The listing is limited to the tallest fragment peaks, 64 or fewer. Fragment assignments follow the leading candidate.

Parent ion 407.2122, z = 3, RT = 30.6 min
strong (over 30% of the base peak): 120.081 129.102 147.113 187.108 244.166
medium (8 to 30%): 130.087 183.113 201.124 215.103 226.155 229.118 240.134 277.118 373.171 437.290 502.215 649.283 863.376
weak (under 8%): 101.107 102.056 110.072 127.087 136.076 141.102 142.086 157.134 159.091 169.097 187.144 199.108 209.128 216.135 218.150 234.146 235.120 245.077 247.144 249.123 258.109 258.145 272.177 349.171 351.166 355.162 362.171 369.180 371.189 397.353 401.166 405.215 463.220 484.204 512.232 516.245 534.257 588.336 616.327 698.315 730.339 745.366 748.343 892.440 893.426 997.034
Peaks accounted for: 147.113 -> y1 +K; 244.166 -> y2 +P; 616.327 -> y5 +KED; 745.366 -> y6 +E; 892.440 -> y7 +F; 229.118 -> b2 +LD; 129.102 -> y1-H2O; 130.087 -> y1-NH3; 226.155 -> y2-H2O; 201.124 -> a2; 355.162 -> internal KED-H2O; 362.171 -> internal DVF; 373.171 -> internal KED; 405.215 -> internal FEK; 502.215 -> internal EKED; 534.257 -> internal FEKE; 101.107 -> imm K; 102.056 -> imm E; 120.081 -> imm F
Ranking: {"LDVFEKEDPK": 0.99}
Formula: C55H86N12O19
Theoretical neutral mass: 1218.6132 Da
Matched intensity: 61%
Cleavages seen: 6 of 9
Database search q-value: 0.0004
Source protein: Pyruvate, phosphate dikinase (ppdK, S6A7V9)
Position in protein: 306-315
Precursor neutral mass: 1218.615 Da

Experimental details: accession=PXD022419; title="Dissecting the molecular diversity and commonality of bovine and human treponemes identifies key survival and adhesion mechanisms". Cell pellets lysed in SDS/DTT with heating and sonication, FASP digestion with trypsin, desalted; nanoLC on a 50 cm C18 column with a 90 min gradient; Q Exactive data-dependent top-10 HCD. The sample: organism: Treponema pedis; material: cell pellet. Proteins were proteolysed with trypsin. Instrument for these spectra: Q Exactive.